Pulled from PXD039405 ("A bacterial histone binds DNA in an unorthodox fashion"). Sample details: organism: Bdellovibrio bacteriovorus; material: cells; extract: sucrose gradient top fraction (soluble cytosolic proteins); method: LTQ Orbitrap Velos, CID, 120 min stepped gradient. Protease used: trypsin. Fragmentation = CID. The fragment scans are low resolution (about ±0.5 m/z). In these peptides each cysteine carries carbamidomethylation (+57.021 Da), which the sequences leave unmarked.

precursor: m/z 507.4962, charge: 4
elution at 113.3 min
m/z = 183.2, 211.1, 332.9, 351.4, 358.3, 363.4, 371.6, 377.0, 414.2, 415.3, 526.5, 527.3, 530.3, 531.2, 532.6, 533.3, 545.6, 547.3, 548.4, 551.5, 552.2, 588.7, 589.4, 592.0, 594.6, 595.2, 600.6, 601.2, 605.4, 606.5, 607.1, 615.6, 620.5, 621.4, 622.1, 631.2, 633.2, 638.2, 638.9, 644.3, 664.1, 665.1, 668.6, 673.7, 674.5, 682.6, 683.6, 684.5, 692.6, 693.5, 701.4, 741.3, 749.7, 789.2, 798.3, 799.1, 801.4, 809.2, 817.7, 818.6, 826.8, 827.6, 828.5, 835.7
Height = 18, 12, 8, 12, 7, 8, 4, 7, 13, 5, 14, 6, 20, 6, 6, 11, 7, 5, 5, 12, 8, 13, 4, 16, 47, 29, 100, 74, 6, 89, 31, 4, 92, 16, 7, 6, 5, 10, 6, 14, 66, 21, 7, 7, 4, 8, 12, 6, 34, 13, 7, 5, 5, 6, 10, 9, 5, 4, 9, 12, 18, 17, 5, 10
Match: PIFGDNGSGMHIHMSLWK
Estimated confidence: 99%
Molecular formula: C91H135N25O24S2 | Backbone bonds with an ion: 10 of 17 | Neutral mass: 2025.956 Da
Interpreted peaks: y4 (533.3), y6 +HM (801.4), y8++ +HI (526.5), y9++ +M (592.0), y10++ +G (620.5), y12++ +GS (692.6), y15++ +GDN (835.7), y16+++ +F (606.5), b2 +PI (211.1), b3 +F (358.3), b5 +GD (530.3), b6 +N (644.3), b7 +G (701.4), a2 (183.2), y10+++ or b9-H2O++ (414.2), y11++ or y5 (664.1), b5 isotope (531.2)